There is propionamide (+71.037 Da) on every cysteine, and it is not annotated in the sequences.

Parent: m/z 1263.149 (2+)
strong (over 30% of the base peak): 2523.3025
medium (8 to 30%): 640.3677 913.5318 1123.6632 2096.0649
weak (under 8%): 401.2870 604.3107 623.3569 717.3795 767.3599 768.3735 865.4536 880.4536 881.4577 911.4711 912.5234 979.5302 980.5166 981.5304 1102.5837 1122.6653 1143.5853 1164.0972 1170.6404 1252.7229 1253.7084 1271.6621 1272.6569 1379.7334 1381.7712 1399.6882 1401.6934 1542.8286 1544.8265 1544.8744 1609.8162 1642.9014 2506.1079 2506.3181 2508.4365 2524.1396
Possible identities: {"VTTGAPIPCGADAVVQVEDTELIR": "weak"}
Assignments: 640.3677: b7 | 2096.0649: y19 | 911.4711: b9 | 1102.5837: y9 | 401.2870: y3

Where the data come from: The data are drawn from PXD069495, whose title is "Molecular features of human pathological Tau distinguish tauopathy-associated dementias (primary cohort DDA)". Sampled organism(s): Homo sapiens. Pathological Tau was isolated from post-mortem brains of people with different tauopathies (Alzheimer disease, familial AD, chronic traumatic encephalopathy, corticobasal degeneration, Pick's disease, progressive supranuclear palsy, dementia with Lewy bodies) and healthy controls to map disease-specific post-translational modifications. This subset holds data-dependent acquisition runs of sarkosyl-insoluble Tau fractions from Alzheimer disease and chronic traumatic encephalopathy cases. The sample: material: cerebral cortex; clinical group: chronic traumatic encephalopathy; extract: sarkosyl-insoluble fraction. The protease used was trypsin. The experiment used timsTOF Pro as its mass spectrometer.